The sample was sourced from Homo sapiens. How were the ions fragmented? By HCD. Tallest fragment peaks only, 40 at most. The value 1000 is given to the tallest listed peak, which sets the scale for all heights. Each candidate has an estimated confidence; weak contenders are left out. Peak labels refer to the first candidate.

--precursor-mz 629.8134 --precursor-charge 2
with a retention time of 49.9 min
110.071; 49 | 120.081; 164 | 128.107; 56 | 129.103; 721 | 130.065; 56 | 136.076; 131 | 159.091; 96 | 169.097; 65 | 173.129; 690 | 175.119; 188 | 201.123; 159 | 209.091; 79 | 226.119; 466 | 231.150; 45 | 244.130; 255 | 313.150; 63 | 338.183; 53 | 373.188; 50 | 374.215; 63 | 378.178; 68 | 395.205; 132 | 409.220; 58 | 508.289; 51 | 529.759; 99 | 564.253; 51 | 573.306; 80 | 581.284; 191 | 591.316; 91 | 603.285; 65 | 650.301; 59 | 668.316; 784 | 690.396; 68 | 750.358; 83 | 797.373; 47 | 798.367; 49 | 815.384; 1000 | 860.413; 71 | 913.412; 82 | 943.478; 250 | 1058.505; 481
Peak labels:
imm. F: 120.081
imm. Y: 136.076
imm. W: 159.091
a_2+: 173.129
y_1+: 175.119
b_2+: 201.123
internal-DK: 244.130
y_2+: 338.183
y_3-NH3+: 378.178
y_3+: 395.205
y_8++: 529.759
y_4-NH3+: 564.253
b_5-H2O+: 573.306
y_4+: 581.284
b_5+: 591.316
y_5-H2O+: 650.301
y_5+: 668.316
y_6-H2O+: 797.373
y_6+: 815.384
y_7+: 943.478
y_8+: 1058.505
Possible peptides: {"SIDKFSWGYR": "very high"}
Monoisotopic mass: 1257.6142 Da; Matched intensity: 69%; Protein: Tissue alpha-L-fucosidase (FUCA1, P04066); Protein's organism: Homo sapiens; Measured neutral mass: 1257.612 Da